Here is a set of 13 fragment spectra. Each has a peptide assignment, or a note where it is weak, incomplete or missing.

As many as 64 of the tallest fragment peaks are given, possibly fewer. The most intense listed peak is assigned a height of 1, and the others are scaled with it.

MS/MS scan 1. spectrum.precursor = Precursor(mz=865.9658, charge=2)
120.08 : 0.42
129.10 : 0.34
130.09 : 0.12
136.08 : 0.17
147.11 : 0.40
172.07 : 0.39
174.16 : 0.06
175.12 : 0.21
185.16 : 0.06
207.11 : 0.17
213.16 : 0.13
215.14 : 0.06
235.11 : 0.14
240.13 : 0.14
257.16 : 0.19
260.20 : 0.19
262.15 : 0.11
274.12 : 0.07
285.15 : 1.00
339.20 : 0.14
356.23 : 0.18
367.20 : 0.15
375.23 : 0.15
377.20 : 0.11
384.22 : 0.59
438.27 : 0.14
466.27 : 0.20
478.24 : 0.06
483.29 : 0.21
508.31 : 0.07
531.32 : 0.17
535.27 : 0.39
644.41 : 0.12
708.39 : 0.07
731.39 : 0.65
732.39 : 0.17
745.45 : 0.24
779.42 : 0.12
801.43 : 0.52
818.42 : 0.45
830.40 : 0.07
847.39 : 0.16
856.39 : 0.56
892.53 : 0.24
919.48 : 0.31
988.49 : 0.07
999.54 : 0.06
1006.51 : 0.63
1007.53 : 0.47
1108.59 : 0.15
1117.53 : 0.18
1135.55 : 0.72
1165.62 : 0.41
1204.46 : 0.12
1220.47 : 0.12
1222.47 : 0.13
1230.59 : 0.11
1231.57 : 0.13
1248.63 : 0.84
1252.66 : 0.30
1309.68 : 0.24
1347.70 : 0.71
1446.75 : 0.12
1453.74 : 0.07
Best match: GNLVVLESTSPVGTTEK, 0.99
Precursor error: +4.2 ppm
Bonds covered: 13 of 16
Annotated peaks: 129.10 [y1-H2O], 130.09 [y1-NH3], 147.11 [y1], 172.07 [b2], 185.16 [int. LV-CO], 213.16 [int. LV], 257.16 [a3], 285.15 [b3], 356.23 [a4], 367.20 [b4-NH3], 377.20 [y3], 384.22 [b4], 466.27 [b5-NH3], 478.24 [y4], 483.29 [b5], 535.27 [y5], 708.39 [b7-NH3], 731.39 [y7], 818.42 [y8], 919.48 [y9], 988.49 [y10-H2O], 1006.51 [y10], 1117.53 [y11-H2O], 1135.55 [y11], 1248.63 [y12], 1347.70 [y13]

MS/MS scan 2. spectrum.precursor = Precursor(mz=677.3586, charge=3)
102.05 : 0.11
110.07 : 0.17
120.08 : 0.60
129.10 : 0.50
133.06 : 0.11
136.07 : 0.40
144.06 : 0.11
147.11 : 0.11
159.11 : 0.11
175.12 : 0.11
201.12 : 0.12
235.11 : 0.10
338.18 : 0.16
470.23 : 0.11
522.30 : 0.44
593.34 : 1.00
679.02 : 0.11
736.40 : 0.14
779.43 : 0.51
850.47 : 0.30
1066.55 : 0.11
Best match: TKYVLMVEDTASVAALYR, 0.90
Precursor error: -0.7 ppm
Bonds covered: 8 of 17
Annotated peaks: 102.05 [E immonium], 136.07 [Y immonium], 175.12 [y1], 338.18 [y2], 522.30 [y4], 593.34 [y5], 736.40 [b6], 779.43 [y7], 850.47 [y8], 1066.55 [y10]

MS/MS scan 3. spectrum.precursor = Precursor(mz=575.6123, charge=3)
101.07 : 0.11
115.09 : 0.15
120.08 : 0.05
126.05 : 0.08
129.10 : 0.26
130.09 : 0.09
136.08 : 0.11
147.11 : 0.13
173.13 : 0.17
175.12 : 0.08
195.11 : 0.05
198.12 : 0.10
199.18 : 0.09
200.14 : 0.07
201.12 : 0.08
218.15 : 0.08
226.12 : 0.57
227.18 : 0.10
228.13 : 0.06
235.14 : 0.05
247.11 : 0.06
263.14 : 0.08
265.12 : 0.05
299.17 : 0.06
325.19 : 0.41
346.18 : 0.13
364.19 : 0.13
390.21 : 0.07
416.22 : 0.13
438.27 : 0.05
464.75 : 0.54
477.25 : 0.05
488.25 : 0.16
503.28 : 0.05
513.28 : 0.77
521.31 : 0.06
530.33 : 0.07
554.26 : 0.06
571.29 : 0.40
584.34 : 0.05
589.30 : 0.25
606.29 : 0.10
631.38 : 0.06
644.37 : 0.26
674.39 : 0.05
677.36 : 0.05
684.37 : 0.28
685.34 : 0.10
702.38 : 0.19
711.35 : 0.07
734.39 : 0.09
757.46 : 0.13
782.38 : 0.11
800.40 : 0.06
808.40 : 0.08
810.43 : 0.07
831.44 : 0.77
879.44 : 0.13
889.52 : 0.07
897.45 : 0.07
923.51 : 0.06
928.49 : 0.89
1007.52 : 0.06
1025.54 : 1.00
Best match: TVLGSMELDEM[Oxidation]LSQR, 0.85; else anything else, 0.15
Precursor error: +1.7 ppm
Bonds covered: 6 of 14
Annotated peaks: 101.07 [Q immonium], 173.13 [a2], 175.12 [y1], 201.12 [b2], 390.21 [y3], 503.28 [y4], 571.29 [b6-H2O], 589.30 [b6], 831.44 [b8]

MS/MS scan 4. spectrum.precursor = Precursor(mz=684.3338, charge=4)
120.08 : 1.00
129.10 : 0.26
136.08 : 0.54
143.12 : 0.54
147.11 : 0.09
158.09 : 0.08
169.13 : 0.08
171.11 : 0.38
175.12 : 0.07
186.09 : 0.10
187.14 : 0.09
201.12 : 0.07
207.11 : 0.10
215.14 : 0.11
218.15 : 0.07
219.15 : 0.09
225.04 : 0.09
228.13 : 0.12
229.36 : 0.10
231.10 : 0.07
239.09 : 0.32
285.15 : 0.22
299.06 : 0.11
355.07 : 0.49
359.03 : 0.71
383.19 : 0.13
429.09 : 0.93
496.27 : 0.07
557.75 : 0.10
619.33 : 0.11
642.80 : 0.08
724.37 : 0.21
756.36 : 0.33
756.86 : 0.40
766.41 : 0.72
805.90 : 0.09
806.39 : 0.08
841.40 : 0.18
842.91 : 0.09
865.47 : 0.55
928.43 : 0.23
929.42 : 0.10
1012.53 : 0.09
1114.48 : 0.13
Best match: GLTEIGFDGYAVGGLAVGEPKEDM[Oxidation]HR, 0.90
Precursor error: -0.3 ppm
Bonds covered: 8 of 25
Annotated peaks: 120.08 [F immonium], 136.08 [Y immonium], 143.12 [a2], 158.09 [y1-NH3], 171.11 [b2], 175.12 [y1], 228.13 [int. AVG], 285.15 [int. AVGG], 383.19 [b4-H2O], 496.27 [b5-H2O], 557.75 [y9 2+], 642.80 [y11 2+], 724.37 [y14-CH4SO 2+], 756.36 [y14 2+], 756.86 [y14 2+ isotope], 805.90 [y15 2+], 841.40 [y16 2+], 928.43 [y7], 1114.48 [y9]

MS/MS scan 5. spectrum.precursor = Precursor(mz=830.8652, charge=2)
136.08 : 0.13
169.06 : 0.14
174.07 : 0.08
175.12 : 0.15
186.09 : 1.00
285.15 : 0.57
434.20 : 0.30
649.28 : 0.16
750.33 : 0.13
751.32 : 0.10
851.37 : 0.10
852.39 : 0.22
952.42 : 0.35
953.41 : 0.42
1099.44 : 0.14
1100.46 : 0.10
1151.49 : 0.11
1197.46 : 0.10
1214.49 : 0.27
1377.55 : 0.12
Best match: GQVYNM[Oxidation]TTTTNGSDR, 0.99
Precursor error: -0.0 ppm
Bonds covered: 8 of 14
Annotated peaks: 136.08 [Y immonium], 169.06 [b2-NH3], 175.12 [y1], 186.09 [b2], 285.15 [b3], 434.20 [y4], 649.28 [y6], 750.33 [y7], 851.37 [y8], 952.42 [y9]

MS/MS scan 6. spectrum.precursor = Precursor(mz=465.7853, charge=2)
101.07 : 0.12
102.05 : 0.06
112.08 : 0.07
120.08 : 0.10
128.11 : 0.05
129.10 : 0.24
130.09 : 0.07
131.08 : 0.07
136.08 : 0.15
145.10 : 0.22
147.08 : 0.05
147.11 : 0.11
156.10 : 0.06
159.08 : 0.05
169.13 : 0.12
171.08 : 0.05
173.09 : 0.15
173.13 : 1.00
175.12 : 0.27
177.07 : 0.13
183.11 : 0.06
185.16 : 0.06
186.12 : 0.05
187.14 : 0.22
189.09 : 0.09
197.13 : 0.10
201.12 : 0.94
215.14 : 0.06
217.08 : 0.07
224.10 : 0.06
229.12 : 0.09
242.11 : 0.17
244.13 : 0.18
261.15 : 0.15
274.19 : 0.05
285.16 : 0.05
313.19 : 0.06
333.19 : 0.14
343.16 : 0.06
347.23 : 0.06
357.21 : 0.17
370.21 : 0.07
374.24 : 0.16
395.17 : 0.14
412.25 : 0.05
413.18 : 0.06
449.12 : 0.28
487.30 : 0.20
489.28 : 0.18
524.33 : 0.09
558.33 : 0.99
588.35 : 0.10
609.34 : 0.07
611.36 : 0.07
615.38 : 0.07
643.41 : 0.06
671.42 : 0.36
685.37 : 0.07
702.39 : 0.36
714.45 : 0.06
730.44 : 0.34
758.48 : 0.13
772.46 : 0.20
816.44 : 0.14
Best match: SISGVIINK, 0.80; else anything else, 0.20
Annotated peaks: 129.10 [y1-H2O], 130.09 [y1-NH3], 147.11 [y1], 173.13 [a2], 183.11 [b2-H2O], 201.12 [b2], 244.13 [y2-NH3], 261.15 [y2], 357.21 [y3-NH3], 374.24 [y3], 643.41 [y6], 730.44 [y7]

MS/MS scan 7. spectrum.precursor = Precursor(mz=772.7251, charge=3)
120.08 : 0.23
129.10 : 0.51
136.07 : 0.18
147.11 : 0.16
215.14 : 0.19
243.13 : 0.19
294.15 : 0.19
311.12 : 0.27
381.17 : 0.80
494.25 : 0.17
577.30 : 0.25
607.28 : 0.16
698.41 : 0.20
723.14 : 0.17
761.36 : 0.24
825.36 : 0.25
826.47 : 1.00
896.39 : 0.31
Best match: IEIKDVQPPADLTAAM[Oxidation]NAQM[Oxidation]K, 0.90
Precursor error: +1.4 ppm
Bonds covered: 8 of 20
Annotated peaks: 129.10 [y1-H2O], 147.11 [y1], 215.14 [a2], 243.13 [b2], 294.15 [y2], 381.17 [int. PPAD], 607.28 [y5], 698.41 [b6], 761.36 [y7-CH4SO], 825.36 [y7], 826.47 [b7], 896.39 [y8]

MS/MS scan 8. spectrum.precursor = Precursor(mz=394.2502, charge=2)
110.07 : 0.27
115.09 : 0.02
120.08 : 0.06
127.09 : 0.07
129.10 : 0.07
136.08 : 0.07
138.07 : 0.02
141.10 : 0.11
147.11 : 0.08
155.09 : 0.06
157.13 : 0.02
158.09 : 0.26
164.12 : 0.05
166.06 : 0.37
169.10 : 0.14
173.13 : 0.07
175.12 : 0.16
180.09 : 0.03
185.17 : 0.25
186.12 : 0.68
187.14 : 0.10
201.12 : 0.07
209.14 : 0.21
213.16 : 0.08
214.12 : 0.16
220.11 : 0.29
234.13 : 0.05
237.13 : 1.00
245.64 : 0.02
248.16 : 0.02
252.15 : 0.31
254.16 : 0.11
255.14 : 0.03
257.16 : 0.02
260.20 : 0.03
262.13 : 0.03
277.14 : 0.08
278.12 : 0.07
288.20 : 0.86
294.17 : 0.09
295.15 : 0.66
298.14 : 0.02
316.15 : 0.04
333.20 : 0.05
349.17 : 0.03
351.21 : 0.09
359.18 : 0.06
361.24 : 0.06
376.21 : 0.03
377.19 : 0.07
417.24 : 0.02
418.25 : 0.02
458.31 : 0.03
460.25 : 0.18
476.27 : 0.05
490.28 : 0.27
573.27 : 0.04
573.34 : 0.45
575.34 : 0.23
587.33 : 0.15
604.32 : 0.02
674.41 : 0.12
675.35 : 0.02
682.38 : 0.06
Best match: LVVDTLK, 0.90
Precursor error: +0.9 ppm
Bonds covered: 6 of 6
Annotated peaks: 129.10 [y1-H2O], 147.11 [y1], 185.17 [a2], 213.16 [b2], 260.20 [y2], 361.24 [y3], 476.27 [y4], 575.34 [y5], 674.41 [y6]

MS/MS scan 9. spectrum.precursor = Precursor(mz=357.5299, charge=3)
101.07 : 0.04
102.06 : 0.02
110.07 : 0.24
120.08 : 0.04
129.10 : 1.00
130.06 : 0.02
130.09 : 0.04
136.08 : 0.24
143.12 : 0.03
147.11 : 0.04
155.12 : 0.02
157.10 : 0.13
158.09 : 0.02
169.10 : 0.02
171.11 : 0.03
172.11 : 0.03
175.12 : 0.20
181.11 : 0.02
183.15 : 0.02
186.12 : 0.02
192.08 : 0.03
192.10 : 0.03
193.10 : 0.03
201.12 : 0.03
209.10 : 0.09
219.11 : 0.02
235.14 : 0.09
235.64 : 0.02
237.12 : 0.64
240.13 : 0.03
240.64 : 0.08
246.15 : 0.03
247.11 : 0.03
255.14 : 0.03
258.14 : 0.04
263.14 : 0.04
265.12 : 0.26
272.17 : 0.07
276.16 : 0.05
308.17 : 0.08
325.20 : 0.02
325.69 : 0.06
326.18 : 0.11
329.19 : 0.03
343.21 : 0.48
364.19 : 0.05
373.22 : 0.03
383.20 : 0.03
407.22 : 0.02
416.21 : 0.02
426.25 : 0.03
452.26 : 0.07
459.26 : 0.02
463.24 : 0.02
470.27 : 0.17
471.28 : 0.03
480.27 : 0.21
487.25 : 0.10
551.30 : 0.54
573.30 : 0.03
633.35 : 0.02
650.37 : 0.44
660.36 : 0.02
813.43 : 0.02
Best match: GVTYVAHPAR, 0.99
Precursor error: +0.9 ppm
Bonds covered: 8 of 9
Annotated peaks: 110.07 [H immonium], 129.10 [a2], 136.08 [Y immonium], 143.12 [int. VA-CO], 157.10 [b2], 158.09 [y1-NH3], 169.10 [int. PA], 171.11 [int. VA], 172.11 [y3 2+], 175.12 [y1], 181.11 [int. AH-CO], 201.12 [int. VT], 209.10 [int. AH], 235.14 [int. YV-CO], 237.12 [int. TY-CO], 240.13 [b3-H2O], 240.64 [y4 2+], 246.15 [y2], 247.11 [int. TY-H2O], 258.14 [b3], 263.14 [int. YV], 265.12 [int. TY], 276.16 [y5 2+], 308.17 [int. VAH], 325.20 [y3-H2O], 325.69 [y6 2+], 326.18 [y3-NH3], 343.21 [y3], 364.19 [int. VTY], 407.22 [y7 2+], 463.24 [y4-NH3], 480.27 [y4], 551.30 [y5], 573.30 [b6-H2O], 633.35 [y6-NH3], 650.37 [y6], 813.43 [y7]

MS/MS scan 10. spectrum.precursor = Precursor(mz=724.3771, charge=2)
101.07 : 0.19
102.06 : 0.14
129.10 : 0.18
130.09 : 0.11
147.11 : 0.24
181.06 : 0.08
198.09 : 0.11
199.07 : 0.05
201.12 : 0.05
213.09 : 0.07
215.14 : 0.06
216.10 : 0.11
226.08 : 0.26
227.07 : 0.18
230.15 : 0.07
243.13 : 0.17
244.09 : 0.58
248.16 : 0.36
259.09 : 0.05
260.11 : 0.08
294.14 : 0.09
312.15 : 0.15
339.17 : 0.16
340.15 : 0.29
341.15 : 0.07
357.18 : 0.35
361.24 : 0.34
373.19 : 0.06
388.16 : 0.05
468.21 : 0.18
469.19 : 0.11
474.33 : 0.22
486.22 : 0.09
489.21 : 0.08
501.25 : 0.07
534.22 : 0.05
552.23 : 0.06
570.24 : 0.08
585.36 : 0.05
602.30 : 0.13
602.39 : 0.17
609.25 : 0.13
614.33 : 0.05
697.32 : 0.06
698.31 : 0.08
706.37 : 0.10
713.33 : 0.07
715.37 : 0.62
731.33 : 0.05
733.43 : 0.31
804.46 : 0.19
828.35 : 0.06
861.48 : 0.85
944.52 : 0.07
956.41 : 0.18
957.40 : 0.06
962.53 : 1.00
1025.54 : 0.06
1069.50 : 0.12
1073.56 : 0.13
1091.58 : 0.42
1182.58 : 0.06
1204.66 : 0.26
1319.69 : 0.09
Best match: QDLETGAMQILTK, 0.99
Precursor error: +0.6 ppm
Bonds covered: 12 of 12
Annotated peaks: 101.07 [a1], 102.06 [E immonium], 129.10 [y1-H2O], 130.09 [y1-NH3], 147.11 [y1], 215.14 [int. LT], 216.10 [a2], 226.08 [b2-H2O], 227.07 [b2-NH3], 230.15 [y2-H2O], 243.13 [int. LE], 244.09 [b2], 248.16 [y2], 260.11 [int. MQ], 339.17 [b3-H2O], 340.15 [b3-NH3], 357.18 [b3], 361.24 [y3], 373.19 [int. MQI], 388.16 [int. GAMQ], 468.21 [b4-H2O], 469.19 [b4-NH3], 474.33 [y4], 486.22 [b4], 570.24 [b5-NH3], 585.36 [y5-NH3], 602.39 [y5], 715.37 [p-H2O 2+], 733.43 [y6], 804.46 [y7], 828.35 [b8-H2O], 861.48 [y8], 944.52 [y9-H2O], 956.41 [b9-H2O], 957.40 [b9-NH3], 962.53 [y9], 1069.50 [b10-H2O], 1073.56 [y10-H2O], 1091.58 [y10], 1182.58 [b11-H2O], 1204.66 [y11], 1319.69 [y12]

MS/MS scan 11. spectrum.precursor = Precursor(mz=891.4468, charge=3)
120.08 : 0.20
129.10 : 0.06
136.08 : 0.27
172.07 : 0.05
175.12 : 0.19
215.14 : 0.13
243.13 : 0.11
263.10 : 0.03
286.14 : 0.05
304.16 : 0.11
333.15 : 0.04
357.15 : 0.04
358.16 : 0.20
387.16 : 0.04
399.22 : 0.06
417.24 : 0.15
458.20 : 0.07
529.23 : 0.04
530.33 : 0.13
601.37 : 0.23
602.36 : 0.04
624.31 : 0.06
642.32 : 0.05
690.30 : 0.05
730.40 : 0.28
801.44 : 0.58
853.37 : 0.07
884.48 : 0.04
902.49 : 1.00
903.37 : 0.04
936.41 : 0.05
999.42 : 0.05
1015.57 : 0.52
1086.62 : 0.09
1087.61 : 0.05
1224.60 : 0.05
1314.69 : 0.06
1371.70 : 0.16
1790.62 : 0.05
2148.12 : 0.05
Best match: IEDFGQYYLATGGGNALTAEALLER, 0.99
Precursor error: +2.1 ppm
Bonds covered: 15 of 24
Annotated peaks: 120.08 [F immonium], 136.08 [Y immonium], 172.07 [int. GN], 175.12 [y1], 215.14 [a2], 243.13 [b2], 263.10 [int. DF], 304.16 [y2], 333.15 [int. FGQ], 358.16 [b3], 417.24 [y3], 530.33 [y4], 601.37 [y5], 690.30 [b6], 730.40 [y6], 801.44 [y7], 853.37 [b7], 884.48 [y8-H2O], 902.49 [y8], 1015.57 [y9], 1086.62 [y10], 1314.69 [y13]

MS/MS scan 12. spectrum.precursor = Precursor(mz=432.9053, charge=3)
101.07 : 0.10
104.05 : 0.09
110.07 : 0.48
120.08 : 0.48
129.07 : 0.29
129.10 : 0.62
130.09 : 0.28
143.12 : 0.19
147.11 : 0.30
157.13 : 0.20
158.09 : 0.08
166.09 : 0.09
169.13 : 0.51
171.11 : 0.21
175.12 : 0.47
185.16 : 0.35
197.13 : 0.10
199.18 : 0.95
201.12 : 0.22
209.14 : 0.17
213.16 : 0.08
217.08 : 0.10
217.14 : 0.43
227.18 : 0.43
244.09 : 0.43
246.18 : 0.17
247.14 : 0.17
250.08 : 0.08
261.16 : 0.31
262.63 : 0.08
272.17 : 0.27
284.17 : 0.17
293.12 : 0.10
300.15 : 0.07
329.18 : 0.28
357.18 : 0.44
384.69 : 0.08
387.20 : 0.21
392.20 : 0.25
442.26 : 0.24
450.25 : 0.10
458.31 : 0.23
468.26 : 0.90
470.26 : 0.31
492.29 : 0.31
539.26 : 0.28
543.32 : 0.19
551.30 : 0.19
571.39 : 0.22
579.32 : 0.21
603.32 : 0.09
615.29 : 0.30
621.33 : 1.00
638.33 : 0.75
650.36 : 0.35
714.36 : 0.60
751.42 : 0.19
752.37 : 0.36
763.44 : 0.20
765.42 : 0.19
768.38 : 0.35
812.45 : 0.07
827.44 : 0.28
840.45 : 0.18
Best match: LGADLIVM[Oxidation]PSHK, 0.99
Precursor error: +2.6 ppm
Bonds covered: 8 of 11
Annotated peaks: 104.05 [M immonium], 110.07 [H immonium], 129.10 [y1-H2O], 130.09 [y1-NH3], 143.12 [a2], 147.11 [y1], 171.11 [b2], 244.09 [int. GAD], 284.17 [y2], 300.15 [int. ADL], 329.18 [a4], 357.18 [b4], 442.26 [a5], 450.25 [y4-H2O], 468.26 [y4], 470.26 [b5], 551.30 [y5-CH4SO], 615.29 [y5], 650.36 [y6-CH4SO], 714.36 [y6], 763.44 [y7-CH4SO], 827.44 [y7]

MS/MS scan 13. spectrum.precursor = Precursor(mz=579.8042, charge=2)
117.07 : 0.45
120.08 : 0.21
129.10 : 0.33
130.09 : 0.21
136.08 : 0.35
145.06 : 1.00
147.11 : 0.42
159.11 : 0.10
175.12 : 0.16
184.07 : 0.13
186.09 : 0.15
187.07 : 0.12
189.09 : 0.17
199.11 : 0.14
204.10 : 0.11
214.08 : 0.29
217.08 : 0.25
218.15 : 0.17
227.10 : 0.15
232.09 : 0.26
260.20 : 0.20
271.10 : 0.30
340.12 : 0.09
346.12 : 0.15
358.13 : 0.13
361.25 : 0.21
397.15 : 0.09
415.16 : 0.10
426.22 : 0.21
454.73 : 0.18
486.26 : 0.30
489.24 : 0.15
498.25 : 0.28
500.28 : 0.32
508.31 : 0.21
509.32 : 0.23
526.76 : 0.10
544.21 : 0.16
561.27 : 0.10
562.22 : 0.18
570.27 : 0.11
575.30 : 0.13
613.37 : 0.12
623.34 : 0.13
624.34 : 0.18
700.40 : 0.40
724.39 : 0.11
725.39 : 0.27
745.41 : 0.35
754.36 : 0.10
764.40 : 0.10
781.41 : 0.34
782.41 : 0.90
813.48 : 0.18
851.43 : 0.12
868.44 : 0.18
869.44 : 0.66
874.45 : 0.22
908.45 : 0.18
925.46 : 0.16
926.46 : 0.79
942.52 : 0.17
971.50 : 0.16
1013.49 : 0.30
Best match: SEELSLPVER, 0.90
Precursor error: +0.9 ppm
Bonds covered: 6 of 9
Annotated peaks: 175.12 [y1], 189.09 [a2], 217.08 [b2], 346.12 [b3], 500.28 [y4], 613.37 [y5], 700.40 [y6], 813.48 [y7], 942.52 [y8]

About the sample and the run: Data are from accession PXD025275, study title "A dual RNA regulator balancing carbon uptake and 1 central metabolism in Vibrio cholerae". The sample derives from Vibrio cholerae O1 biovar El Tor str. N16961. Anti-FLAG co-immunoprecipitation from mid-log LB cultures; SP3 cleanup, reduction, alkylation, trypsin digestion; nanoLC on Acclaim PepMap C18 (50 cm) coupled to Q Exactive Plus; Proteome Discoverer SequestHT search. Sample conditions: material: cell lysate immunoprecipitate; genotype: wild type with empty vector control; treatment: anti-FLAG pull-down; medium: LB; time: mid-log phase. Enzyme used for proteolysis: trypsin. Instrument and fragmentation method: Q Exactive Plus, HCD.